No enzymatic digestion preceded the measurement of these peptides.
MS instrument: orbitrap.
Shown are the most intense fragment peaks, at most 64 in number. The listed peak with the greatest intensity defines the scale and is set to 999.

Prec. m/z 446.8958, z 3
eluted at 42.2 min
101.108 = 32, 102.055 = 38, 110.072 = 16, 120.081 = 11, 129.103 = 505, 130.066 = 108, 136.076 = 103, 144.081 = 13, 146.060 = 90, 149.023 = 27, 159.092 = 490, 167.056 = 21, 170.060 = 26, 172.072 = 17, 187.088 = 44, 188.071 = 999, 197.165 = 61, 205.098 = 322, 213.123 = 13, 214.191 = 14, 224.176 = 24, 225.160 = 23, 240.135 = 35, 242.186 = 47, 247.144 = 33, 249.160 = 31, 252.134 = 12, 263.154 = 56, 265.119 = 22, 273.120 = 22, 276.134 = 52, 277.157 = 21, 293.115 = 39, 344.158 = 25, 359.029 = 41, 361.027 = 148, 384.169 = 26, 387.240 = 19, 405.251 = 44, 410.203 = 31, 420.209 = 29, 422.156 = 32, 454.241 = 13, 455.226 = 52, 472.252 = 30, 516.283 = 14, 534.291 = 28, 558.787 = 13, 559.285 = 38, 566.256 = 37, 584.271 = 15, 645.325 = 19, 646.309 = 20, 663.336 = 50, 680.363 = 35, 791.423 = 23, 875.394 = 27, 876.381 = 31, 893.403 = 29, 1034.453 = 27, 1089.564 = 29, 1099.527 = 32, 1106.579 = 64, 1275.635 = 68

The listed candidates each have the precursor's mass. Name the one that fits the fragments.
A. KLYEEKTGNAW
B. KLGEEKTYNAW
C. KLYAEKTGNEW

A
Counting the matched b and y ions gives 7 for A, 3 for B and 3 for C.

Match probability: 0.99
Explained peaks:
101.108 a1
102.055 imm E
136.076 imm Y
159.092 imm W
187.088 y1-H2O
205.098 y1
214.191 a2
224.176 b2-H2O
225.160 b2-NH3
242.186 b2
273.120 internal TGN
276.134 y2
344.158 internal TGNA
387.240 b3-H2O
405.251 b3
422.156 internal YEE
516.283 b4-H2O
534.291 b4
558.787 b10-H2O++
559.285 b10-NH3++
645.325 b5-H2O
646.309 b5-NH3
663.336 b5
791.423 b6